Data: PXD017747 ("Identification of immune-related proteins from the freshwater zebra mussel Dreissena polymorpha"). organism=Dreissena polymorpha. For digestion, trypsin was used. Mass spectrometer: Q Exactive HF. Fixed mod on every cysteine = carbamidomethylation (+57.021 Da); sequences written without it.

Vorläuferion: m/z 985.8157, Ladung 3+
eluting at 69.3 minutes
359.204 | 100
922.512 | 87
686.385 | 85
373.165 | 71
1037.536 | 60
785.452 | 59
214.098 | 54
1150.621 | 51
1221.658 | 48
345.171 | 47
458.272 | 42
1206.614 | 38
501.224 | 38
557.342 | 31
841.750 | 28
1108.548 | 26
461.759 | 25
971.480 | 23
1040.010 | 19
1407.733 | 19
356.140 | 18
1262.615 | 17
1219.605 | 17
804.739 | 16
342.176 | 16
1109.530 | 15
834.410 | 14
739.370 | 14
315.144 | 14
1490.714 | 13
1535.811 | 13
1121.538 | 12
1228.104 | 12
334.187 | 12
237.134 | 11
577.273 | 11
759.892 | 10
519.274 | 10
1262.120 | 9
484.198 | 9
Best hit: WWQPVHGGEGK[+43.0058]DQWALDHVEVVPSR (55%)
Neutral mass: 2954.425 Da
Matched peaks:
ion	m/z
y3	359.20
y4	458.27
y5	557.34
y6	686.39
y7	785.45
y8	922.51
y8++	461.76
y9	1037.54
y9++	519.27
y10	1150.62
y11	1221.66
y12	1407.73
y13	1535.81
y22++	1228.10
b2	373.17
b3	501.22
b6	834.41
y3-NH3	342.18
y13-NH3++	759.89
y20-NH3++	1121.54
y22-NH3++	1219.61
b3-NH3	484.20
a2	345.17
int VH	237.13
int WQ	315.14
int PVH	334.19
int PVHGGE	577.27